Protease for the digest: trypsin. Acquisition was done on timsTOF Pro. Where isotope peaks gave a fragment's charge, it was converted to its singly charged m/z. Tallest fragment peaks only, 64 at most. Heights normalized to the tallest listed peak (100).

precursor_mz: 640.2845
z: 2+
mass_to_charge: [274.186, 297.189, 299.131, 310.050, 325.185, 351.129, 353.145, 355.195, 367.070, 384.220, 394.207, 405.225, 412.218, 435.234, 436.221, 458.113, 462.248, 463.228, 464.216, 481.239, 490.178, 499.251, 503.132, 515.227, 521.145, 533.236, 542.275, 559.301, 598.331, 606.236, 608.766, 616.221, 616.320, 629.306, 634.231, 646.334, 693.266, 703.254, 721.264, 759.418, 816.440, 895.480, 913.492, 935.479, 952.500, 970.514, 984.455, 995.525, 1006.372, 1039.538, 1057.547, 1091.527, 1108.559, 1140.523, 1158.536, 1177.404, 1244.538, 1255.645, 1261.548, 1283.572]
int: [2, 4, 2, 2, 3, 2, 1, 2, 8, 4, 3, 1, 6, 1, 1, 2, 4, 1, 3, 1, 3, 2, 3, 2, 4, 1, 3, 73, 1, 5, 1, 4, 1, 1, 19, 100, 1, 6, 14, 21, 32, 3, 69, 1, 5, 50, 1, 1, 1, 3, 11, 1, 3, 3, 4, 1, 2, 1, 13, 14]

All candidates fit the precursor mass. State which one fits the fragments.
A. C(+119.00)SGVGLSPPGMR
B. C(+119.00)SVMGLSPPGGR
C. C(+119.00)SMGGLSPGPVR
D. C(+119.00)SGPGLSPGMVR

D, peptide C(+119.00)SGPGLSPGMVR. b and y ions that find a matching peak: 5 for A, 4 for B, 5 for C and 16 for D.

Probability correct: 90%
Peak labels: 274.186 is y2+; 405.225 is y3+; 462.248 is y4+; 559.301 is y5+; 646.334 is y6+; 759.418 is y7+; 816.440 is y8+; 913.492 is y9+; 970.514 is y10+; 1057.547 is y11+; 310.050 is b2+; 367.070 is b3+; 521.145 is b5+; 634.231 is b6+; 721.264 is b7+; 1006.372 is b10+; 542.275 is y5-NH3+; 629.306 is y6-NH3+; 895.480 is y9-H2O+; 952.500 is y10-H2O+; 1039.538 is y11-H2O+; 503.132 is b5-H2O+; 616.221 is b6-H2O+; 703.254 is b7-H2O+; 606.236 is a6+; 693.266 is a7+; 325.185 is int(GPGL); 355.195 is int(PGLS)